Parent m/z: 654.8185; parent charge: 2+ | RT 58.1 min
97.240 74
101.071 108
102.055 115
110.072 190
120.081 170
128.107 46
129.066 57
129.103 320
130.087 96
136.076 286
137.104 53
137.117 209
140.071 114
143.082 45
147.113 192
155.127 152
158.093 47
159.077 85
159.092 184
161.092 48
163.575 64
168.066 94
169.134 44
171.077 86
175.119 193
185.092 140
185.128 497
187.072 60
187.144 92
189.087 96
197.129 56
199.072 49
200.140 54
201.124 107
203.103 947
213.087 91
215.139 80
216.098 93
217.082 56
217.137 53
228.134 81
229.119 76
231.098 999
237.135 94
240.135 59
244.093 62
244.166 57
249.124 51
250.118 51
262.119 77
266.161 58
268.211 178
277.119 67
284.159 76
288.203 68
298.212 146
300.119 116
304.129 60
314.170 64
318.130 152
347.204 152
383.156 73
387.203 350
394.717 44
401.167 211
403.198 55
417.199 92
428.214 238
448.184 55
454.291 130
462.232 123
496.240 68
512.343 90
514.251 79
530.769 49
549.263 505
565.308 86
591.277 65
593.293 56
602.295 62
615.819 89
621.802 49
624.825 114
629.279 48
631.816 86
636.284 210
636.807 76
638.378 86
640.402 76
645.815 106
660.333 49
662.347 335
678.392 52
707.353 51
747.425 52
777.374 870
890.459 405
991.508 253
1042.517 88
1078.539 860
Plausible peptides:
1) TESTLDISDATR: 99%
Calculated monoisotopic mass: 1307.6205 Da
Precursor error: +1.5 ppm
Bond coverage: 9 of 11
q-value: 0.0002
Source protein: Protein downstream neighbor of son homolog (hd, Q9VNA8)
Protein's organism: Drosophila melanogaster
Neutral mass: 1307.622 Da
Residues whose order the peaks leave open: T1-E2, A10-T11
Interpreted peaks: 102.055 E immonium | 158.093 y1-NH3 | 159.077 int(DA-CO) | 161.092 int(ST-CO) | 171.077 int(ST-H2O) | 175.119 y1 | 187.072 int(DA) | 187.144 int(TL-CO) | 189.087 int(ST) | 197.129 int(TL-H2O) | 199.072 int(ES-H2O) | 201.124 int(IS) | 203.103 a2 | 213.087 b2-H2O | 215.139 int(TL) | 217.082 int(ES) | 229.119 int(LD) | 231.098 b2 | 300.119 b3-H2O | 318.130 b3 | 347.204 y3 | 401.167 b4-H2O | 417.199 int(STLD) | 462.232 y4 | 514.251 b5-H2O | 530.769 y10-H2O++ | 549.263 y5 | 629.279 b6-H2O | 645.815 precursor-H2O++ | 662.347 y6 | 777.374 y7 | 890.459 y8 | 991.508 y9 | 1078.539 y10

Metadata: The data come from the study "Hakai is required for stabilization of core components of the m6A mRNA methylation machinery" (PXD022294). The sample derives from Drosophila melanogaster. Sample conditions: strain: S2R+; material: cells; silac mix: Hakai knockdown (heavy) vs lacZ control knockdown (light), forward. The proteins underwent trypsin digestion. Instrument: Q Exactive Plus (fragmentation by HCD).